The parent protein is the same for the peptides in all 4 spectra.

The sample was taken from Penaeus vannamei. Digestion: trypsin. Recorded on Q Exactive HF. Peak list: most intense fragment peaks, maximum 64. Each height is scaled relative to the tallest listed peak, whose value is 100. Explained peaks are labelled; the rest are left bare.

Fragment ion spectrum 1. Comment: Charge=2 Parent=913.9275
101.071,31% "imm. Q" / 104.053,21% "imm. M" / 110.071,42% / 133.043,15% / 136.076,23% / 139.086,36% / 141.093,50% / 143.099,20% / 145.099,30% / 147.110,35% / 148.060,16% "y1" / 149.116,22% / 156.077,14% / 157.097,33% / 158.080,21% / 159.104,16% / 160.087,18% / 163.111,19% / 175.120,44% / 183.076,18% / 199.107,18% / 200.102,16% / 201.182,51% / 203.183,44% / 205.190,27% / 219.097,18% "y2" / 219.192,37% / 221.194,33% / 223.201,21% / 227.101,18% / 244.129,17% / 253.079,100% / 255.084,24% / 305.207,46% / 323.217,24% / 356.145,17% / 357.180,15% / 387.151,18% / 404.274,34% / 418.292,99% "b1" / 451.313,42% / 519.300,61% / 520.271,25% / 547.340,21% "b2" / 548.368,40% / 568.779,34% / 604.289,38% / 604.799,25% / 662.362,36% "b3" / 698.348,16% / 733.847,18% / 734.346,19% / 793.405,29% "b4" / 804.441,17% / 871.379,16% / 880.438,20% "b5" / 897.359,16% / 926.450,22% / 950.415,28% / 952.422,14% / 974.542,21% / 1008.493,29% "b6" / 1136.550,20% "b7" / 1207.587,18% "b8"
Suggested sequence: (+304.21)-IEDMSQQAQMAAAE (high)

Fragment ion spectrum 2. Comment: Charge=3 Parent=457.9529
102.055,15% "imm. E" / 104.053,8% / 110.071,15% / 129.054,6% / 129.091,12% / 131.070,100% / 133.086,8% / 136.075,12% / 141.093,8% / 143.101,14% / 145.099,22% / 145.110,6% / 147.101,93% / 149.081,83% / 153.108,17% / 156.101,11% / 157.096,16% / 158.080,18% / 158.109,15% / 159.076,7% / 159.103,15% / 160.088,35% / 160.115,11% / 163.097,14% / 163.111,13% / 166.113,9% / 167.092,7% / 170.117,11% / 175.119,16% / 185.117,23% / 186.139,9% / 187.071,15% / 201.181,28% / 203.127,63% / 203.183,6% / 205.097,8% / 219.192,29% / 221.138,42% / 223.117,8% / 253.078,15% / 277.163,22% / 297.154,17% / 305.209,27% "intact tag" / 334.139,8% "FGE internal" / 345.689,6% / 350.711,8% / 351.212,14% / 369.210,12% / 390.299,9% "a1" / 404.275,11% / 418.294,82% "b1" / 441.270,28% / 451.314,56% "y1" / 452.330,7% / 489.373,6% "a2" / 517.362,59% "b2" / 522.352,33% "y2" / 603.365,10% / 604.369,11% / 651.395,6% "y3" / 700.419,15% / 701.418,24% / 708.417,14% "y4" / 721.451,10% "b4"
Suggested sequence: (+304.21)-IVFGEAK(+304.21) (high)

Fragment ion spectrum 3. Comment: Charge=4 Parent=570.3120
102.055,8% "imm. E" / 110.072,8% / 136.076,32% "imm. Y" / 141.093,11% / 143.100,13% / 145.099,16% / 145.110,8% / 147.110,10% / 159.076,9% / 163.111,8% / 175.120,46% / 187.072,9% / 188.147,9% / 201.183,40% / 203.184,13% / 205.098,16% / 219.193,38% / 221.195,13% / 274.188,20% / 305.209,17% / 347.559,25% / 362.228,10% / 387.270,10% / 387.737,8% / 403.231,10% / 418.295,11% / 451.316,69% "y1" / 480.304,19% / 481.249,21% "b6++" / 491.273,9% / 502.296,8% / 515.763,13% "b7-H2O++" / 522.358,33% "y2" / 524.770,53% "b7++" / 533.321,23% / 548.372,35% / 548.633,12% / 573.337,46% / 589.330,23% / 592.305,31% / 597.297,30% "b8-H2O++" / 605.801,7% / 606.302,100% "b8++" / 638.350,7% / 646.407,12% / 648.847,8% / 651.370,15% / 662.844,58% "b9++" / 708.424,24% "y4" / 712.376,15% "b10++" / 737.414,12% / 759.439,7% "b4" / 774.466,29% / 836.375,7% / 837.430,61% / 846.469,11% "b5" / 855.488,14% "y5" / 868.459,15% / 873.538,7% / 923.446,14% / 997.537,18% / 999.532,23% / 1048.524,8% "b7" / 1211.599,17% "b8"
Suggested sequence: (+304.21)-RNPSSDSYIVFGEAK(+304.21) (high)

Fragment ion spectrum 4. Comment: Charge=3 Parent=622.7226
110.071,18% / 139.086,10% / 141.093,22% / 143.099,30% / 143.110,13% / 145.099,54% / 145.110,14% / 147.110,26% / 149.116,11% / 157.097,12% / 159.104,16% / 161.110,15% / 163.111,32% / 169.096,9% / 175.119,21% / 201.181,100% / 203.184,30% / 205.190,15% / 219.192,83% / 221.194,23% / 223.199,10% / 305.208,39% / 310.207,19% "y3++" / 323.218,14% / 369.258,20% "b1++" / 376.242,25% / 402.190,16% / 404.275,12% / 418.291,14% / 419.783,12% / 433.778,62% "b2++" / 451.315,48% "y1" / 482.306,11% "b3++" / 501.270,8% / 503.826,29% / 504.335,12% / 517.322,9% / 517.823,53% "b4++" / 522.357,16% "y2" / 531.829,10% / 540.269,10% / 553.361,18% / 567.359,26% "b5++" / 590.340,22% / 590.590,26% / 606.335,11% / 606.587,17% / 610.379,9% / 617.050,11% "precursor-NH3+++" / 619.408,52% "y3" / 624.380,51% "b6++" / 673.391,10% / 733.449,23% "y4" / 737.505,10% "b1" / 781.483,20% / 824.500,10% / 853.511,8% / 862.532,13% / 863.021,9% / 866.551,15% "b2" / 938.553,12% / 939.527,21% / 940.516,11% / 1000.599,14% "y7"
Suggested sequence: (+304.21)-K(+304.21)EPAVNPAK(+304.21) (high)

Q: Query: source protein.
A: Nascent polypeptide-associated complex alpha (C7M84_020412, A0A3R7LXD0).

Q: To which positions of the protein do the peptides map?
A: RNPSSDSYIVFGEAK (102-116), IVFGEAK (110-116), IEDMSQQAQMAAAE (117-130), KEPAVNPAK (133-141).

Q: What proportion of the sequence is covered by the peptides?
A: 38 of 148 residues (26%).